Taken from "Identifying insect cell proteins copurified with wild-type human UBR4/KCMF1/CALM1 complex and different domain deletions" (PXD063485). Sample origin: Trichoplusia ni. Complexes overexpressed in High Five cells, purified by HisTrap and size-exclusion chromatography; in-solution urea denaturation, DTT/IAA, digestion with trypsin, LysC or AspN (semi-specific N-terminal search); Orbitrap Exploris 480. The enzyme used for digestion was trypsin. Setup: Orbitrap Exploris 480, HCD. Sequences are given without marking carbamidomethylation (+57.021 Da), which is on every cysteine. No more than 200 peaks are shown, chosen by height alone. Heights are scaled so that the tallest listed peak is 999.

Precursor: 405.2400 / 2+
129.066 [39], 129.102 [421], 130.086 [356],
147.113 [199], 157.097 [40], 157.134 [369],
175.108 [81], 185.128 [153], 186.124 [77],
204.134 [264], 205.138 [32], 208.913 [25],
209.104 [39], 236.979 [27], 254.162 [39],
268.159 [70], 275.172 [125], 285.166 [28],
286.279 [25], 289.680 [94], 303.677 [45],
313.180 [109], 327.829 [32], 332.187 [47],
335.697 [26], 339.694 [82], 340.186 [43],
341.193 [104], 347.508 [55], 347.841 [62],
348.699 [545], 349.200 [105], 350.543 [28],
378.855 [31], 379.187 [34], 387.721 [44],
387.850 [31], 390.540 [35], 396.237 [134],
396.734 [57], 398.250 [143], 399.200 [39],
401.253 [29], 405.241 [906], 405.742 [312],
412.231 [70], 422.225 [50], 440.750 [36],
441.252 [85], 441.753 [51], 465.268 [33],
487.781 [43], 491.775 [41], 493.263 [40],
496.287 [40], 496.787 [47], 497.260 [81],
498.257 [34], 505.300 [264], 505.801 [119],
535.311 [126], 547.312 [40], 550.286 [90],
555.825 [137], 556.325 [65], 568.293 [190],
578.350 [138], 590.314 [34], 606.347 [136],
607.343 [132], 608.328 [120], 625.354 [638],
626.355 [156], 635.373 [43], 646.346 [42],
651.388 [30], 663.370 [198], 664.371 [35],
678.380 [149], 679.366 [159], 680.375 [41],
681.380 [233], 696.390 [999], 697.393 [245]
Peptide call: LAGRHAGK
Confidence: 99%
PTMs: none
Chemical formula: C34H60N14O9
Calculated monoisotopic mass: 808.4668 Da
Explained intensity: 72%
Cleavages seen: 6 of 7
Protein match: Large ribosomal subunit protein eL6 (LOC113503104, A0A7E5WJ27)
Organism: Trichoplusia ni
Measured neutral mass: 808.465 Da
Peak labels:
m/z 147.113: y1 +K
m/z 204.134: y2 +G
m/z 275.172: y3 +A
m/z 412.231: y4 +H
m/z 625.354: y6 +GR
m/z 313.180: y6^2+
m/z 696.390: y7 +A
m/z 348.699: y7^2+
m/z 185.128: b2 +LA
m/z 398.250: b4 +GR
m/z 535.311: b5 +H
m/z 268.159: b5^2+
m/z 606.347: b6 +A
m/z 303.677: b6^2+
m/z 663.370: b7 +G
m/z 332.187: b7^2+
m/z 129.102: y1-H2O
m/z 130.086: y1-NH3
m/z 186.124: y2-H2O
m/z 608.328: y6-NH3
m/z 679.366: y7-NH3
m/z 340.186: y7-NH3^2+
m/z 646.346: b7-NH3
m/z 157.134: a2
m/z 578.350: a6
m/z 635.373: a7
m/z 396.237: precursor-H2O^2+
m/z 405.241: precursor^2+
m/z 129.066: int(AG)
m/z 209.104: int(HA)
m/z 285.166: int(AGR)
m/z 422.225: int(AGRH)
m/z 205.138: y2 13C
m/z 349.200: y7^2+ 13C
m/z 405.742: precursor^2+ 13C
m/z 626.355: y6 13C
m/z 664.371: b7 13C
m/z 680.375: y7-NH3 13C
m/z 697.393: y7 13C